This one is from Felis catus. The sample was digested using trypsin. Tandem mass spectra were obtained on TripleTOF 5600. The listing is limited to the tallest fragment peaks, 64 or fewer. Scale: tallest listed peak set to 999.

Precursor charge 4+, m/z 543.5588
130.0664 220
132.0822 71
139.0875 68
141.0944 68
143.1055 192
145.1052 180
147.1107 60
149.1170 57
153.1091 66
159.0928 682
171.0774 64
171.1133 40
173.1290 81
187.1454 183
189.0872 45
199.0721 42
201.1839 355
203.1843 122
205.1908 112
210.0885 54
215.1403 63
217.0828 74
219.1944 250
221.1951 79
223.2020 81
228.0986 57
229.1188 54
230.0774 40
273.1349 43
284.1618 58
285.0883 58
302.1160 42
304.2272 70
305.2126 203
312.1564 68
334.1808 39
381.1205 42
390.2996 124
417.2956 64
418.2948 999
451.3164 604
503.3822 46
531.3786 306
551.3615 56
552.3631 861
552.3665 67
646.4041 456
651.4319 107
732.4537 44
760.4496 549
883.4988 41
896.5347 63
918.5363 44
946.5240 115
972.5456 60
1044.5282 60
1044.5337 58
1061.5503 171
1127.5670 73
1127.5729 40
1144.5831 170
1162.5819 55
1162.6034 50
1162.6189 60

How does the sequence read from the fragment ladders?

At charge 4+, a precursor m/z of 543.5588 gives a neutral mass of 2170.206 Da.

The y series is read from the C-terminus and starts from water plus a proton (19.018):
y1 451.3164: +432.2986 = K(+304.21)
y2 552.3665: +101.0501 = T
y3 651.4319: +99.0654 = V
y? 896.5347: +245.1028 = a gap consistent with M + N
Final y -> MH+: 1274.68 = an unresolved gap

Reading the b ions from the N-terminus, with a proton (1.007) as the start:
b1 418.2948: +417.2875 = L/I with the terminal +304.21
b2 531.3786: +113.0838 = L/I
b3 646.4041: +115.0255 = D
b4 760.4496: +114.0455 = N
b5 946.5240: +186.0744 = W
b6 1061.5503: +115.0263 = D
b7 1162.6034: +101.0531 = T

Given the precursor mass, the b ion at 1162.6034 and the y ion at 896.5347 break bonds that are 113.08 apart: L/I

Together the steps give [iTRAQ8plex]-LLDNWDTL(245.1028 Da)VTK[iTRAQ8plex], with each open stretch written as its mass. I and L are not distinguished.

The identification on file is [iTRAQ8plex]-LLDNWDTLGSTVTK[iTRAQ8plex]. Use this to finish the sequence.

245.1028: GST, 245.101 by calculation
The peptide's calculated mass is 2170.210 Da.

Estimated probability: 99%
Assigned peaks:
159.09: Imm-W
171.08: int(ST-H2O)
171.11: int(LG)
187.15: int(TL-CO)
189.09: int(ST)
199.07: int(DT-H2O)
215.14: int(TL)
217.08: int(DT)
229.12: int(LD)
230.08: int(DN)
305.21: cleaved tag
390.30: a1
418.29: b1
451.32: y1
503.38: a2
531.38: b2
552.37: y2
646.40: b3
651.43: y3
732.45: a4
760.45: b4
896.53: y6
918.54: a5
946.52: b5
1044.53: b6-NH3
1061.55: b6
1144.58: b7-H2O
1162.60: b7